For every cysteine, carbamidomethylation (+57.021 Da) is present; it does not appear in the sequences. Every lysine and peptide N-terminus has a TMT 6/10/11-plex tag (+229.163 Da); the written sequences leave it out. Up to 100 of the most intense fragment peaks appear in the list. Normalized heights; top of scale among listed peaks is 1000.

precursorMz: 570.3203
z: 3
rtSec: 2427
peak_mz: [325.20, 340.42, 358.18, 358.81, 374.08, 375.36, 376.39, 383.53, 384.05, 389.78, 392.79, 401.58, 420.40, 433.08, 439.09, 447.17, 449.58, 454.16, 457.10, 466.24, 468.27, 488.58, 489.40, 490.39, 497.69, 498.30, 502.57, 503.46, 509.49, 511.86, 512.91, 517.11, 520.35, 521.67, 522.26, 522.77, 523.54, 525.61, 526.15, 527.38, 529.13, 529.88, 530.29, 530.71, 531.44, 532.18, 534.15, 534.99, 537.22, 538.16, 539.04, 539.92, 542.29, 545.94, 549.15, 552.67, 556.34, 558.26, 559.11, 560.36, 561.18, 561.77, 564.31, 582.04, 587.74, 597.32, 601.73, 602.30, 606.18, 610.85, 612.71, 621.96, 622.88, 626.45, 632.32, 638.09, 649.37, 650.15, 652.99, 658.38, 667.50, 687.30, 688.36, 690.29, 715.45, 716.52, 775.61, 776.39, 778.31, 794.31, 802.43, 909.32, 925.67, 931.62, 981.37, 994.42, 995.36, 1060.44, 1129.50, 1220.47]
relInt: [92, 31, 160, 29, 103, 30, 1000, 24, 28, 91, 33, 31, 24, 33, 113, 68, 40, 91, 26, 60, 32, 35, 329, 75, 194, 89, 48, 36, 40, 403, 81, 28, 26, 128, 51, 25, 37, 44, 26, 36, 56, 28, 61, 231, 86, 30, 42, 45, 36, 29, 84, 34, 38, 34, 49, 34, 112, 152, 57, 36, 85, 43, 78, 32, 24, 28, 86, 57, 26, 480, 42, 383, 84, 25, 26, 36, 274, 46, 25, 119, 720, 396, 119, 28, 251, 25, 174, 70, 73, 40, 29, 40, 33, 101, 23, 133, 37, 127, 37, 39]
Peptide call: AVEGTPFECLK (almost certain)
Precursor error: +7.0 ppm | Share of listed intensity explained: 53% | Cleavages seen: 5 of 10 | Species: Escherichia coli | Precursor neutral mass: 1707.939 Da | Residues whose order the peaks leave open: A1-T5, P6-F7
What each peak is: y3(2+) = 325.20, y1-H2O = 358.18, y1 = 376.39, y4(2+) = 389.78, y2 = 489.40, y2 iso1 = 490.39, y6(2+) = 511.86, b8(2+) = 530.71, a4 = 558.26, b9-H2O(2+) = 601.73, b9(2+) = 610.85, y3 = 649.37, b10-H2O(2+) = 658.38, b10(2+) = 667.50, b5 = 687.30, b5 iso1 = 688.36, y4 = 778.31, b7 = 931.62, b8 = 1060.44, b9 = 1220.47

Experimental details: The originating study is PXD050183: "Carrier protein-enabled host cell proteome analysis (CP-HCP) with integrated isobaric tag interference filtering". Sample: Escherichia coli. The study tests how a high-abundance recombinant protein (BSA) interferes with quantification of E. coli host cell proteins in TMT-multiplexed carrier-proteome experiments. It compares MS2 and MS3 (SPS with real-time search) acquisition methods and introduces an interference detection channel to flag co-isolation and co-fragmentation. Digestion: trypsin. The spectra come from Orbitrap Fusion, and fragmentation was by CID. Low-resolution MS/MS; allow 0.5 m/z on fragment masses.